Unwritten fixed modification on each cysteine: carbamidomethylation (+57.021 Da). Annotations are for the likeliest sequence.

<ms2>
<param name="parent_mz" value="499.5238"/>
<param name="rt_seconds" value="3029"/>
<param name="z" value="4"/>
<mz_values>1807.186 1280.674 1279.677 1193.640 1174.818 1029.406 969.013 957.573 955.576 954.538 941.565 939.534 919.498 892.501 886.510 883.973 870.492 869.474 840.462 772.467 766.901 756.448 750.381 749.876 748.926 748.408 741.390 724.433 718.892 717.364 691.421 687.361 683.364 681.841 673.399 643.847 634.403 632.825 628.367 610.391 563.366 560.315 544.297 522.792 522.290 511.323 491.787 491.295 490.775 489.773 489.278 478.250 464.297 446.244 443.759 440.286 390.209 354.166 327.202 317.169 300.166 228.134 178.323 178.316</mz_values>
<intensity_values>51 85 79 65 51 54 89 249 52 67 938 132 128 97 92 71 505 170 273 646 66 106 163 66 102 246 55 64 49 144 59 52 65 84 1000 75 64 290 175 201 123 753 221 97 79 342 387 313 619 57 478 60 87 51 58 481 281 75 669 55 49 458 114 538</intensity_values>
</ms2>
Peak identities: y_6³⁺ 228.134, z_3 317.169, z_13²⁺ 681.841, z_14²⁺ 717.364, z_15²⁺ 766.901, c_4 464.297, c_5 563.366, c_6 634.403, c_7 691.421, c_9 892.501, c_12 1193.640, c_16²⁺ 840.462, c_17²⁺ 883.973, c_18²⁺ 919.498
Proposed peptide: VLHPVAGNSMLGHVIHSAR - 90%
Modifications: none; Precursor mass error: +1.4 ppm; Backbone bonds with an ion: 10 of 18; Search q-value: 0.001; Precursor neutral mass: 1994.066 Da
Likely co-fragmented peptide: INVLAVNTR, charge 2, m/z 500.30; its peaks: b_3 327.202, y_3 390.209, b_4 440.286, y_4 489.278, b_5 511.323, y_5 560.315, b_6 610.391, y_6 673.399, b_7 724.433, y_7 772.467, y_8 886.510

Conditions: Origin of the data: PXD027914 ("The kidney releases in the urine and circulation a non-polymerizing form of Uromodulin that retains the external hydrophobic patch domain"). Enzymatic digestion was performed using trypsin. The data were collected using EThcD fragmentation.